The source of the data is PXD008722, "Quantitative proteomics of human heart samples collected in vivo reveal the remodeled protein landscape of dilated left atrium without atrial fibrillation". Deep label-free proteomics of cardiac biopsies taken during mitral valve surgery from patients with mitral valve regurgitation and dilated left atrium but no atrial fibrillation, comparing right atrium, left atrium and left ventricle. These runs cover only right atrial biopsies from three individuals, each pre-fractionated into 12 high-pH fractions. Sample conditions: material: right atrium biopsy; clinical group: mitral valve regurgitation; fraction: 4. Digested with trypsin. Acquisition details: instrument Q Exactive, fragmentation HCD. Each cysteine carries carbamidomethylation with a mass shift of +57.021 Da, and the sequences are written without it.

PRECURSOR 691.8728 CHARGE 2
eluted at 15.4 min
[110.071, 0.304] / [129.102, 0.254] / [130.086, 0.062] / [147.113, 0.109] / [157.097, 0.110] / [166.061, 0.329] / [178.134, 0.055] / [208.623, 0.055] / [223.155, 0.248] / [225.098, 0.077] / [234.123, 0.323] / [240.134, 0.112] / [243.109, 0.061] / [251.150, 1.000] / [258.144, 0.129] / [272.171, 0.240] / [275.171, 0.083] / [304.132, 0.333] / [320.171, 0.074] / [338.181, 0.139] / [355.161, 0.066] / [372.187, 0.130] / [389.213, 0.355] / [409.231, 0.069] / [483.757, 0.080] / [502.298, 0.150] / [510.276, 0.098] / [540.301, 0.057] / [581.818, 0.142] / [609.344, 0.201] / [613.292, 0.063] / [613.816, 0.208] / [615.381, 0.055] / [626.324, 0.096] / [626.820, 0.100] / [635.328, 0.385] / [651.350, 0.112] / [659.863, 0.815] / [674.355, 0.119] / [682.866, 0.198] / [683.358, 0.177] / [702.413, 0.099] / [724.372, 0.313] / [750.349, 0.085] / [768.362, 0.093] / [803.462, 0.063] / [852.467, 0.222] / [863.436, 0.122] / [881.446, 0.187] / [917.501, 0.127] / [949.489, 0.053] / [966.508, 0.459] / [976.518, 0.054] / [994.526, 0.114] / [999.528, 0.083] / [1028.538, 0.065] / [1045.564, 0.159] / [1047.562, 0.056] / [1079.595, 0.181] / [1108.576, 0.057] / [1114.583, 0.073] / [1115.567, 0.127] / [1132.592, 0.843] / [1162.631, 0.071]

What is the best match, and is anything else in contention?
- LHSQNTSLINQK | 99%

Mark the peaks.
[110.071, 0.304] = immonium H / [129.102, 0.254] = y1-H2O / [130.086, 0.062] = y1-NH3 / [147.113, 0.109] = y1 / [157.097, 0.110] = ? / [166.061, 0.329] = ? / [178.134, 0.055] = ? / [208.623, 0.055] = ? / [223.155, 0.248] = a2 / [225.098, 0.077] = internal HS / [234.123, 0.323] = ? / [240.134, 0.112] = ? / [243.109, 0.061] = internal QN / [251.150, 1.000] = b2 / [258.144, 0.129] = y2-NH3 / [272.171, 0.240] = ? / [275.171, 0.083] = y2 / [304.132, 0.333] = ? / [320.171, 0.074] = b3-H2O / [338.181, 0.139] = b3 / [355.161, 0.066] = ? / [372.187, 0.130] = y3-NH3 / [389.213, 0.355] = y3 / [409.231, 0.069] = ? / [483.757, 0.080] = ? / [502.298, 0.150] = y4 / [510.276, 0.098] = ? / [540.301, 0.057] = ? / [581.818, 0.142] = ? / [609.344, 0.201] = ? / [613.292, 0.063] = ? / [613.816, 0.208] = ? / [615.381, 0.055] = y5 / [626.324, 0.096] = y11-H2O 2+ / [626.820, 0.100] = y11-NH3 2+ / [635.328, 0.385] = y11 2+ / [651.350, 0.112] = ? / [659.863, 0.815] = ? / [674.355, 0.119] = ? / [682.866, 0.198] = parent-H2O 2+ / [683.358, 0.177] = parent-NH3 2+ / [702.413, 0.099] = y6 / [724.372, 0.313] = ? / [750.349, 0.085] = b7-H2O / [768.362, 0.093] = b7 / [803.462, 0.063] = y7 / [852.467, 0.222] = ? / [863.436, 0.122] = b8-H2O / [881.446, 0.187] = b8 / [917.501, 0.127] = y8 / [949.489, 0.053] = ? / [966.508, 0.459] = ? / [976.518, 0.054] = b9-H2O / [994.526, 0.114] = b9 / [999.528, 0.083] = ? / [1028.538, 0.065] = y9-NH3 / [1045.564, 0.159] = y9 / [1047.562, 0.056] = ? / [1079.595, 0.181] = ? / [1108.576, 0.057] = b10 / [1114.583, 0.073] = y10-H2O / [1115.567, 0.127] = y10-NH3 / [1132.592, 0.843] = y10 / [1162.631, 0.071] = ?